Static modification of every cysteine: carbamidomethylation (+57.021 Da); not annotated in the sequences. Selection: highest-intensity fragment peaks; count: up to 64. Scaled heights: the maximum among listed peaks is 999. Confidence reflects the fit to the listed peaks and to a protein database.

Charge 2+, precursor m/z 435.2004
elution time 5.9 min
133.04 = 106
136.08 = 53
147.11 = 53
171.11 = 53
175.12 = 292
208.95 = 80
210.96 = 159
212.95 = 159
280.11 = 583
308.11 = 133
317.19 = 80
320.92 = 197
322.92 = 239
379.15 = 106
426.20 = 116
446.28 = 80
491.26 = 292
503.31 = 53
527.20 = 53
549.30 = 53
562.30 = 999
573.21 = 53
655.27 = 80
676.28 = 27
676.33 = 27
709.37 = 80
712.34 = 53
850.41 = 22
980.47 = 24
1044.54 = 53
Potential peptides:
  CFAGTASR (0.95)
PTMs: only the fixed ones; Chemical formula: C35H56N12O12S; Calculated mass: 868.3861 Da; Precursor error: +0.1 ppm; Matched intensity: 59%; Cleavages seen: 4 of 7; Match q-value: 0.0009; Precursor neutral mass: 868.386 Da; Residues the ladder does not order: G4-S7
Identified fragments:
133.04 = 106 (a1)
136.08 = 53 (?)
147.11 = 53 (?)
171.11 = 53 (?)
175.12 = 292 (y1)
208.95 = 80 (?)
210.96 = 159 (?)
212.95 = 159 (?)
280.11 = 583 (a2)
308.11 = 133 (b2)
317.19 = 80 (?)
320.92 = 197 (?)
322.92 = 239 (?)
379.15 = 106 (b3)
426.20 = 116 (?)
446.28 = 80 (?)
491.26 = 292 (y5)
503.31 = 53 (?)
527.20 = 53 (?)
549.30 = 53 (?)
562.30 = 999 (y6)
573.21 = 53 (?)
655.27 = 80 (?)
676.28 = 27 (?)
676.33 = 27 (?)
709.37 = 80 (y7)
712.34 = 53 (?)
850.41 = 22 (?)
980.47 = 24 (?)
1044.54 = 53 (?)

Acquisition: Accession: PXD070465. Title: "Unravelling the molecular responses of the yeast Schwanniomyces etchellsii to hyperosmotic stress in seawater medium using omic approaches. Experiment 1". Experimental condition: organism: Schwanniomyces etchellsii; strain: CECT 11406; material: yeast cells. Protein cleavage by trypsin. The instrument was TripleTOF 6600+.